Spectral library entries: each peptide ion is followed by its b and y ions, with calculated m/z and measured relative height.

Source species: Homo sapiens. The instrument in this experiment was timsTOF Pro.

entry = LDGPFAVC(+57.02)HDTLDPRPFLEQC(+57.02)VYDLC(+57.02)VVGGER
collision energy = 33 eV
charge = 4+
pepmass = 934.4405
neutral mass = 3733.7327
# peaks
361.18:100 (y3)
418.20:87 (y4)
517.27:45 (y5)
584.28:63 (y10++)
616.34:47 (y6)
633.81:49 (y11++)
721.32:78 (b13++)
776.37:45 (y7)
847.90:54 (b15++)
889.46:80 (y8)
1004.48:44 (y9)
1147.56:70 (y19++)
1155.05:55 (b20++)
1167.55:69 (y10)
1284.60:33 (b22++)
1369.65:80 (y23++)
1423.65:32 (b24++)
1480.19:43 (b25++)

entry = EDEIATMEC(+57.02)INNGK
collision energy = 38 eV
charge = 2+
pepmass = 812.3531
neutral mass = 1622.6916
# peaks
374.12:40 (b3)
432.22:39 (y4)
487.20:82 (b4)
545.30:48 (y5)
558.24:54 (b5)
790.33:66 (b7)
834.38:76 (y7)
965.42:100 (y8)
1066.47:47 (y9)
1137.50:34 (y10)

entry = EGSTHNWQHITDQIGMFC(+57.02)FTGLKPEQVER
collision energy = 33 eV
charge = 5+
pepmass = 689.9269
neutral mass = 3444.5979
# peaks
528.30:51 (y9++)
539.23:47 (b9++)
578.82:50 (y10++)
646.29:15 (b11++)
652.35:43 (y11++)
660.33:20 (y5)
703.81:53 (b12++)
732.37:39 (y12++)
757.38:100 (y6)
767.84:41 (b13++)
805.90:47 (y13++)
852.89:32 (b15++)
885.48:40 (y7)
899.93:52 (y15++)
918.41:32 (b16++)
940.39:28 (b8)
991.94:21 (b17++)
1055.58:35 (y9)
1156.63:33 (y10)
1190.53:28 (b10)
1303.70:40 (y11)
1406.61:5 (b12)

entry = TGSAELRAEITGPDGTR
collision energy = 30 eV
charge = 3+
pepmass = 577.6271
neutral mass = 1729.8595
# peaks
458.23:100 (b9++)
508.75:84 (y10++)
545.27:51 (y5)
602.29:21 (y6)
703.34:61 (y7)
715.37:53 (b7)
816.42:52 (y8)
945.46:35 (y9)
1016.50:41 (y10)
1028.54:28 (b10)

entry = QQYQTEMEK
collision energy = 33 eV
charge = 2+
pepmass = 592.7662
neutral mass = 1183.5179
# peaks
276.16:78 (y2)
407.20:50 (y3)
536.24:100 (y4)
637.29:46 (y5)
765.34:80 (y6)
928.41:45 (y7)
1038.42:43 (b8)
1056.47:35 (y8)

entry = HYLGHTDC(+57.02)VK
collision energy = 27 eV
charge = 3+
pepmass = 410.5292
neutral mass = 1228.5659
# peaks
406.21:36 (y3)
414.21:100 (b3)
471.24:85 (b4)
521.24:48 (y4)
542.24:64 (b9++)
608.29:73 (b5)
622.29:65 (y5)
759.35:43 (y6)
816.37:9 (y7)

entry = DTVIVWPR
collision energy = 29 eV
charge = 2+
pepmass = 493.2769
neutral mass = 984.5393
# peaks
272.17:42 (y2)
316.15:39 (b3)
429.23:52 (b4)
458.25:100 (y3)
557.32:40 (y4)
670.40:100 (y5)
769.47:48 (y6)

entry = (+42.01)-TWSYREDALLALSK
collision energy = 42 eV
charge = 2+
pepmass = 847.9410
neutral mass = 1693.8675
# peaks
330.14:66 (b2)
736.34:100 (b5)
830.50:51 (y8)
865.38:6 (b6)
959.54:34 (y9)
1051.45:49 (b8)
1164.53:34 (b9)

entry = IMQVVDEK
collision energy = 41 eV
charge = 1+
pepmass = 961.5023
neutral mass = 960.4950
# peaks
373.19:77 (b3)
472.26:52 (b4)
490.25:77 (y4)
571.33:71 (b5)
589.32:74 (y5)
686.35:37 (b6)
717.38:70 (y6)
815.40:100 (b7)
848.42:53 (y7)

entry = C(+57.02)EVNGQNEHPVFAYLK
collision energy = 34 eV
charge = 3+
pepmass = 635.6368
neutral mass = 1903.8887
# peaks
260.20:69 (y2)
290.08:55 (b2)
389.15:100 (b3)
423.26:43 (y3)
494.30:31 (y4)
583.24:16 (b10++)
641.37:21 (y5)
740.43:49 (y6)
837.49:54 (y7)
974.55:44 (y8)
1217.63:6 (y10)

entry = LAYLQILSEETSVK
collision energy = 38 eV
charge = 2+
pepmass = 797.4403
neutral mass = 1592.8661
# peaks
348.19:42 (b3)
434.26:54 (y4)
589.33:56 (b5)
692.35:29 (y6)
702.42:42 (b6)
779.38:53 (y7)
892.46:88 (y8)
1005.55:100 (y9)
1133.60:67 (y10)
1246.69:44 (y11)
1409.75:22 (y12)